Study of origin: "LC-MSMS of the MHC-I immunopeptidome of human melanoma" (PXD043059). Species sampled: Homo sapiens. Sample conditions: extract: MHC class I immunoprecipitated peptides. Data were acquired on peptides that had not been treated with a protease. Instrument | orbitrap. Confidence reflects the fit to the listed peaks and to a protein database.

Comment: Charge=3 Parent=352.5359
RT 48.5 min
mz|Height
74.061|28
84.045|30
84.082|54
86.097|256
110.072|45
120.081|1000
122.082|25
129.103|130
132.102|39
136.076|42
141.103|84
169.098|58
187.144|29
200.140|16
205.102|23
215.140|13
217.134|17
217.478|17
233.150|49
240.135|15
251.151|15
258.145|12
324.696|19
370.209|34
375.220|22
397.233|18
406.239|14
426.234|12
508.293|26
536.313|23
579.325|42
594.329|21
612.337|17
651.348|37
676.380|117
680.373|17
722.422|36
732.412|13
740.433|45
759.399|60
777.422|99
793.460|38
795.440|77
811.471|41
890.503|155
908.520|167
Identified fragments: 120.081 -> immonium F | 86.097 -> immonium L/I | 908.520 -> y8 | 676.380 -> internal PAKELH | 141.103 -> internal PA-CO | 169.098 -> internal PA | 84.082 -> immonium K-NH3 | 233.150 -> y2 | 110.072 -> immonium H | 740.433 -> y6 | 811.471 -> y7 | 132.102 -> y1 | 793.460 -> y7-H2O | 722.422 -> y6-H2O | 370.209 -> y3 | 84.045 -> immonium E-H2O | 74.061 -> immonium T | 508.293 -> internal KELH | 594.329 -> y5-H2O | 397.233 -> y7-H2O²⁺ | 217.134 -> a2 | 612.337 -> y5 | 200.140 -> internal AK | 251.151 -> internal LH | 240.135 -> internal KE-H2O | 406.239 -> y7²⁺ | 215.140 -> y2-H2O | 426.234 -> internal PAKE | 258.145 -> internal KE
Possible identities:
1. FPAKELHTI: confident
Modifications: none; Formula: C50H78N12O13; Calculated mass: 1054.5811 Da; Backbone bonds with an ion: 7 of 8; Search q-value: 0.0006; Protein match: Sphingomyelin phosphodiesterase 4 (SMPD4, Q9NXE4); Organism: Homo sapiens; Neutral mass: 1054.586 Da